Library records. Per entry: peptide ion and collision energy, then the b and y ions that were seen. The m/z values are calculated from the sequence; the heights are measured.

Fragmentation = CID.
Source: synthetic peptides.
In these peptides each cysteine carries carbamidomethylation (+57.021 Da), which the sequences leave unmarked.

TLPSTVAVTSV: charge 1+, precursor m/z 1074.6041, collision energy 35
306.166 1 y3
312.192 1 b3
399.224 1 b4
405.234 1 y4
476.271 1 y5
500.271 1 b5
575.340 2 y6
599.340 14 b6
670.377 14 b7
676.388 2 y7
763.420 1 y8
769.445 52 b8
860.472 100 y9
870.493 30 b9
957.525 23 b10
973.556 1 y10

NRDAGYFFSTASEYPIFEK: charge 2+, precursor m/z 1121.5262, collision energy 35
386.178 4 b3
423.224 16 y3
457.215 1 b4
514.237 2 b5
536.308 3 y4
542.271 1 y9^2
580.262 1 b10^2
592.795 1 y10^2
615.781 5 b11^2
633.361 54 y5
636.311 1 y11^2
659.297 1 b12^2
677.300 9 b6
783.380 1 y13^2
796.424 46 y6
824.369 15 b7
853.876 4 b15^2
864.911 1 y14^2
893.422 2 y15^2
910.418 4 b16^2
925.467 7 y7
971.437 21 b8
983.952 3 b17^2
986.454 2 y17^2
1012.499 18 y8
1048.473 10 b18^2
1058.469 14 b9
1064.505 5 y18^2
1083.536 12 y9
1159.517 9 b10
1184.583 8 y10
1230.554 23 b11
1271.615 16 y11
1317.586 11 b12
1418.684 15 y12
1446.628 65 b13
1565.752 11 y13
1609.692 100 b14
1706.745 1 b15
1728.816 2 y14
1785.837 3 y15
1819.829 29 b16
1856.874 10 y16
1966.897 10 b17
1971.901 3 y17

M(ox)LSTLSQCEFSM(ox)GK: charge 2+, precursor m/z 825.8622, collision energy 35
261.127 10 b2
348.159 5 b3
351.170 7 y3
438.202 20 y4
449.206 4 b4
501.705 2 y8^2
545.221 7 y9^2
562.291 17 b5
585.270 20 y5
649.323 7 b6
652.286 2 y11^2
695.802 12 y12^2
714.313 15 y6
752.345 16 y13^2
777.381 11 b7
874.343 31 y7
937.412 3 b8
1002.402 29 y8
1066.454 8 b9
1089.434 100 y9
1202.518 26 y10
1213.523 9 b10
1300.555 4 b11
1303.566 25 y11
1390.598 24 y12
1447.590 7 b12
1503.682 3 y13
1504.612 4 b13

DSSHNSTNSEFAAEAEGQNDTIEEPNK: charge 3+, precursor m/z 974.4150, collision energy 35
308.650 1 y5^2
358.208 22 y3
365.144 1 b7^2
365.193 1 y6^2
427.157 1 b4
473.230 1 y8^2
487.251 13 y4
530.202 1 b10^2
530.251 1 y9^2
541.200 1 b5
594.281 2 y10^2
603.737 1 b11^2
616.294 21 y5
622.791 3 y11^2
628.232 1 b6
639.255 2 b12^2
674.774 3 b13^2
687.313 2 y12^2
722.831 5 y13^2
729.280 7 b7
729.378 7 y6
739.295 6 b14^2
774.813 10 b15^2
787.352 2 y14^2
822.871 5 y15^2
830.425 14 y7
839.335 19 b16^2
843.323 2 b8
858.390 2 y16^2
867.846 4 b17^2
930.355 2 b9
931.875 19 b18^2
931.924 19 y17^2
945.452 7 y8
988.896 2 b19^2
996.445 1 y18^2
1039.961 1 y19^2
1046.410 6 b20^2
1059.397 19 b10
1059.495 19 y9
1096.934 7 b21^2
1096.983 7 y20^2
1147.506 1 y21^2
1153.476 31 b22^2
1187.554 4 y10
1206.466 5 b11
1217.997 43 b23^2
1244.575 23 y11
1277.503 6 b12
1282.518 100 b24^2
1331.045 1 b25^2
1348.540 6 b13
1360.089 1 y25^2
1373.618 7 y12
1388.066 4 b26^2
1403.605 1 y26^2
1444.655 4 y13
1477.583 6 b14
1548.620 2 b15
1573.698 2 y14
1644.735 1 y15
1677.662 2 b16
1734.684 1 b17
1862.742 1 b18
1862.840 1 y17